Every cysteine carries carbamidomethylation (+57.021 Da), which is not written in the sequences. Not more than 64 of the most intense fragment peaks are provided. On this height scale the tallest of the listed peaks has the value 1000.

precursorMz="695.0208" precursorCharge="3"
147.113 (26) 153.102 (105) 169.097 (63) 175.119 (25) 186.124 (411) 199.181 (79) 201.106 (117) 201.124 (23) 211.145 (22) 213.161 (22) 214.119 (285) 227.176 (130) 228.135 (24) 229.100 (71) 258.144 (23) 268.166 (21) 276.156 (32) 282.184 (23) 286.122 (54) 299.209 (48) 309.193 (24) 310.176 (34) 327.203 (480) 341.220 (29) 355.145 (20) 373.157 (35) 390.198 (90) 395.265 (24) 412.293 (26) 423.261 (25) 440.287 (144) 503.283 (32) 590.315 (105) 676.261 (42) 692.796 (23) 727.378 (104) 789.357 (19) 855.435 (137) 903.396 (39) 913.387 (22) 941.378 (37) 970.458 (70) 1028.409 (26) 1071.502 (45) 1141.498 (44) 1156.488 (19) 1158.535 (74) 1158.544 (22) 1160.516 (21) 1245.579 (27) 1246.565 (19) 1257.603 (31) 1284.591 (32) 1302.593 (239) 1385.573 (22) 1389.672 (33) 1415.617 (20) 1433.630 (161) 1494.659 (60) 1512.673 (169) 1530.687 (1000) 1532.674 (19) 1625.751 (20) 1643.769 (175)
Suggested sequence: NVLLLPMGSSTDGAHSINEK
Chance of being right: 0.99
Next best: none close
PTMs: none | Formula: C88H147N25O31S | Calculated mass: 2082.0416 Da | Matched intensity: 85% | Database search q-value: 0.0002 | Source protein: Peptidase M20 dimerisation domain-containing protein (SMACR_06937, A0A8S8ZS56) | Protein's organism: Sordaria macrospora | Order taken from the database: N1-V2, G13-A14
Peak assignments: 147.113 -> y1 | 186.124 -> a2 | 199.181 -> LL-CO internal | 201.106 -> PM-CO internal | 201.124 -> SI internal | 211.145 -> LP internal | 213.161 -> VL internal | 214.119 -> b2 | 227.176 -> LL internal | 228.135 -> IN internal | 229.100 -> PM internal | 258.144 -> y2-H2O | 276.156 -> y2 | 286.122 -> PMG internal | 299.209 -> a3 | 309.193 -> b3-H2O | 310.176 -> b3-NH3 | 327.203 -> b3 | 373.157 -> PMGS internal | 390.198 -> y3 | 412.293 -> a4 | 423.261 -> b4-NH3 | 440.287 -> b4 | 503.283 -> y4 | 590.315 -> y5 | 727.378 -> y6 | 855.435 -> y8 | 970.458 -> y9 | 1071.502 -> y10 | 1158.535 -> y11 | 1245.579 -> y12 | 1284.591 -> y13-H2O | 1302.593 -> y13 | 1415.617 -> y14-H2O | 1433.630 -> y14 | 1512.673 -> y15-H2O | 1530.687 -> y15 | 1625.751 -> y16-H2O | 1643.769 -> y16

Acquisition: The biological material was derived from Sordaria macrospora. The sample: material: mycelium; medium: Sordaria Westergaard's medium with 50 nM biotin and 40 mg/L arginine; time: 4 days growth; treatment: biotin boost 10 µM, 30 min; extract: biotin affinity purification (Strep-Tactin). Proteins were subjected to digestion with trypsin. Acquisition instrument: Q Exactive HF. Fragments with a clear isotope pattern were recalculated as singly charged ions.